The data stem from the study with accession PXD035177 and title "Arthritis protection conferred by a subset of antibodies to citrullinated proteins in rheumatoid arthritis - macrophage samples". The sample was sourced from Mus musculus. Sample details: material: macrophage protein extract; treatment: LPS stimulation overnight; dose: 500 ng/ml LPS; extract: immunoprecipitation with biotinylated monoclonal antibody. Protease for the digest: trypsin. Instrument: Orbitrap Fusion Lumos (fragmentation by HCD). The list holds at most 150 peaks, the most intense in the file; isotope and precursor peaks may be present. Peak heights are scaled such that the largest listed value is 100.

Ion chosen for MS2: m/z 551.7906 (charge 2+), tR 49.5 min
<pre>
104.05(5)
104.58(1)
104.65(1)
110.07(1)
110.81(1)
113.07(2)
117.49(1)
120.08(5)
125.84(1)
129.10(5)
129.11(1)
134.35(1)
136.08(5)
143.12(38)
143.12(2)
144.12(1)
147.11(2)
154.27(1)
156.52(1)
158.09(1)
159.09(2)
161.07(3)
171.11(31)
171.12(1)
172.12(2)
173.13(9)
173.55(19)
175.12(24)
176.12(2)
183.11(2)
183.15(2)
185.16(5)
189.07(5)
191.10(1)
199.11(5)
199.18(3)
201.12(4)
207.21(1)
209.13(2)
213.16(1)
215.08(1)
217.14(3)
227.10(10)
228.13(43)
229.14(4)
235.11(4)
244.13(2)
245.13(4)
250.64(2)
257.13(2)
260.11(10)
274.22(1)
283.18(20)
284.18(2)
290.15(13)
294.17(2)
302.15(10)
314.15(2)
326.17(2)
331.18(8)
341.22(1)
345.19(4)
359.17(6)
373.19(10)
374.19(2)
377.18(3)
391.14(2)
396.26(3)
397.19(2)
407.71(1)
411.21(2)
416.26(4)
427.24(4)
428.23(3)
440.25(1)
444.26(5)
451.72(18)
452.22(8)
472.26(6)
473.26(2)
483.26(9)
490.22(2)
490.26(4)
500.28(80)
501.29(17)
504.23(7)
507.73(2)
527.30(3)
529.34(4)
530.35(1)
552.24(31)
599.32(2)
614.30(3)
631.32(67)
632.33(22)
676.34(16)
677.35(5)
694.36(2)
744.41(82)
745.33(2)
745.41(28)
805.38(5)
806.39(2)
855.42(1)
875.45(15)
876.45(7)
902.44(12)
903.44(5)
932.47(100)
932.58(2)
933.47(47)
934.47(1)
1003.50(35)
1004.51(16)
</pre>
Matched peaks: 175.12 [y1], 290.15 [y2], 500.28 [y4], 631.32 [y5], 744.41 [y6], 875.45 [y7], 932.47 [y8], 1003.50 [y9], 171.11 [b2], 228.13 [b3], 359.17 [b4], 472.26 [b5], 158.09 [y1-NH3], 483.26 [y4-NH3], 614.30 [y5-NH3], 143.12 [a2], 331.18 [a4], 444.26 [a5], 161.07 [int GM-CO], 189.07 [int GM], 217.14 [int ML-CO], 245.13 [int ML], 260.11 [int AGM], 302.15 [int GML], 326.17 [int PLD], 373.19 [int AGML], 104.05 [M immonium], 144.12 [a2+i], 172.12 [b2+i], 176.12 [y1+i], 229.14 [b3+i], 374.19 [int AGML+i], 473.26 [b5+i], 501.29 [y4+i], 632.33 [y5+i], 745.41 [y6+i], 876.45 [y7+i], 933.47 [y8+i], 934.47 [y8+2i], 1004.51 [y9+i]
Candidate: VAGMLMPLDR
P(correct): 99%
PTMs: none
Monoisotopic mass: 1101.5675 Da
Intensity explained: 72%
Backbone bonds with an ion: 8 of 9
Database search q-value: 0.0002
Source protein: Plectin (Plec, Q9QXS1)
Position in protein: 2-11
Taxon: Mus musculus
Precursor neutral mass: 1101.567 Da
Order taken from the database: P7-L8